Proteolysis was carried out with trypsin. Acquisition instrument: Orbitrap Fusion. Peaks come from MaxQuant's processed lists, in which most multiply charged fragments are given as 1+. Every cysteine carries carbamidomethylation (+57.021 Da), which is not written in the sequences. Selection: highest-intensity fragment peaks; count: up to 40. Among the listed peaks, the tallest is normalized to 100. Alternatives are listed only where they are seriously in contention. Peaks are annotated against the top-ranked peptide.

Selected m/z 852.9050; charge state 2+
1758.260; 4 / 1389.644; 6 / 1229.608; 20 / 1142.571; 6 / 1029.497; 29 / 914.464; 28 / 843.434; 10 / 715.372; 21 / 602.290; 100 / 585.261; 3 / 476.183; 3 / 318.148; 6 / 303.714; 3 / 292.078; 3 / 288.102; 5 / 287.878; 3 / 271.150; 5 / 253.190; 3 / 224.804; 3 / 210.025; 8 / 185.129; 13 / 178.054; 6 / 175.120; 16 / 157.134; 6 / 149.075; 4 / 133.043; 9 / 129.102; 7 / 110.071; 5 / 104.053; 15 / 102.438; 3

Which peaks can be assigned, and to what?
175.120 -> y(1)+ +R; 602.290 -> y(5)+; 715.372 -> y(6)+ +I; 843.434 -> y(7)+ +Q; 914.464 -> y(8)+ +A; 1029.497 -> y(9)+ +D; 1142.571 -> y(10)+ +L; 1229.608 -> y(11)+ +S; 1389.644 -> y(12)+ +C; 185.129 -> b(2)+ +LA; 585.261 -> y(5)-NH3+; 157.134 -> a(2)+; 292.078 -> int MC; 476.183 -> int CSLD; 104.053 -> imm M; 133.043 -> imm C(cam)

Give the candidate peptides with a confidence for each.
LAMCSLDAQIPSQDR
Reliability: very strong, 99%

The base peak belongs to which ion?
The peak at m/z 602.290 comes from y(5)+, that is, the last 5 residues (PSQDR), charge 1+.

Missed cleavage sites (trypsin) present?
None.